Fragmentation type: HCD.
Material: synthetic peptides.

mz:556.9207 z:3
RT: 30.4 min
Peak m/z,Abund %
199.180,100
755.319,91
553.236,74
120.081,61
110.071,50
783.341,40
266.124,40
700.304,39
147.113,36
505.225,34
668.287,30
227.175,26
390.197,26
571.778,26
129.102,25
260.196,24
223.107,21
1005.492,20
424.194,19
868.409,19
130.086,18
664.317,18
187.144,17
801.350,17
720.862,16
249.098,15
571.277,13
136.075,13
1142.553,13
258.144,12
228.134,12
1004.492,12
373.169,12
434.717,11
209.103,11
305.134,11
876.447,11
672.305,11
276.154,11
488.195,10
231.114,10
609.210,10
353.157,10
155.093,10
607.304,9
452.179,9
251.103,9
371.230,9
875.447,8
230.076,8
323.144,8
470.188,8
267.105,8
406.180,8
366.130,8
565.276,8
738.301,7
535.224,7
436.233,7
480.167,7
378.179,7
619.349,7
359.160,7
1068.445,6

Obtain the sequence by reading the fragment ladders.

The precursor appears at m/z 556.9207 with charge 3+; its neutral mass is 1667.740 Da.

From a start of water plus a proton (19.018), the y ions read from the C-terminal end:
y1 147.113: +128.095 = K
y2 276.154: +129.041 = E
y3 390.197: +114.043 = N
y4 505.225: +115.028 = D
y5 668.287: +163.062 = Y
y6 755.319: +87.032 = S
y7 868.409: +113.090 = L/I
Delta mass, final y ion to intact peptide (MH+): 800.34 = residues left unassigned

b fragments, read from the N-terminus, starting with one proton (1.007):
b2 266.124: +265.117 = a gap that could be H + Q
b3 353.157: +87.033 = S
b4 424.194: +71.037 = A
b5 553.236: +129.042 = E
b6 700.304: +147.068 = F
b7 801.350: +101.046 = T

That gives (265.117 Da)SAEFTLSYDNEK; these steps do not settle the rest. L = Leu or Ile.

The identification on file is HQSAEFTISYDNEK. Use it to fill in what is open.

- HQ: calculated 265.117, observed 265.117
Total: 1667.743 Da calculated, 1667.740 Da from the precursor.

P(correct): 99%
Interpreted peaks: Imm-H 110.071 | Imm-F 120.081 | y(1)-H2O 129.102 | y(1)-NH3 130.086 | Imm-Y 136.075 | y(1) 147.113 | int(SY-CO) 223.107 | int(DN) 230.076 | b(2)-NH3 249.098 | int(SY) 251.103 | y(2)-H2O 258.144 | b(2) 266.124 | y(2) 276.154 | b(3) 353.157 | int(SYD) 366.130 | y(3)-NH3 373.169 | y(3) 390.197 | b(4)-H2O 406.180 | b(4) 424.194 | y(4)-NH3 488.195 | y(4) 505.225 | b(5)-H2O 535.224 | b(5) 553.236 | y(5) 668.287 | a(6) 672.305 | b(6) 700.304 | y(6) 755.319 | b(7)-H2O 783.341 | b(7) 801.350 | y(7) 868.409